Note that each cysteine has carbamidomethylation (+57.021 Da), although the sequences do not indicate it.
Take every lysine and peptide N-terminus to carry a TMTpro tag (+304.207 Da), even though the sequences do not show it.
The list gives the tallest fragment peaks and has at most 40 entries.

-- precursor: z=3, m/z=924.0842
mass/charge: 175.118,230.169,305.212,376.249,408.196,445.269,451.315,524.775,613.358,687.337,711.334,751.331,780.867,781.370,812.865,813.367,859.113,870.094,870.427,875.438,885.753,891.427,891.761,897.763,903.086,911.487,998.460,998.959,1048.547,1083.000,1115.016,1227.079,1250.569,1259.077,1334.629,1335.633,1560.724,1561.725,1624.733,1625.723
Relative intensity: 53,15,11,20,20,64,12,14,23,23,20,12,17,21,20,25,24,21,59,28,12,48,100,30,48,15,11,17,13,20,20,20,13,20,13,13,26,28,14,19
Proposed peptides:
1. AS(ph)PAPGSGHPEGPGAHLDM(ox)NSLDR [0.90]
Elemental formula: C106[13C]7H178N33[15N]2O42PS; Theoretical neutral mass: 2769.2502 Da; Matched intensity: 61%; Backbone bonds with an ion: 5 of 23; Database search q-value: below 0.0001; Precursor neutral mass: 2769.231 Da; Residues the ladder does not order: S2-A4, P5-H9, P10-D18, M19-D23
Peak labels:
y(1)	175.118
cleaved tag	305.212
b(1)	376.249
b(2)-H3PO4	445.269
b(9)-H3PO4++	524.775
b(4)-H3PO4	613.358
y(6)-CH4SO	687.337
b(4)	711.334
y(6)	751.331
y(15)-CH4SO++	780.867
y(15)-CH4SO++ isotope	781.370
y(15)++	812.865
y(15)++ isotope	813.367
prec-H3PO4+++	891.427
prec-H3PO4+++ isotope	891.761
b(8)-H3PO4	911.487
b(9)-H3PO4	1048.547
y(13)-CH4SO	1334.629
y(13)-CH4SO isotope	1335.633
y(15)-CH4SO	1560.724
y(15)-CH4SO isotope	1561.725
y(15)	1624.733
y(15) isotope	1625.723

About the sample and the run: The study covers Homo sapiens and Bos taurus. Recorded for this sample: strain: Expi293; material: cell line tryptic peptides; treatment: pooled quench conditions; extract: phosphopeptide enriched (Zr IMAC); pooled channels: Tris, hydroxylamine, methylamine quench. For digestion, trypsin was used. Acquisition details: instrument Orbitrap Ascend, fragmentation HCD.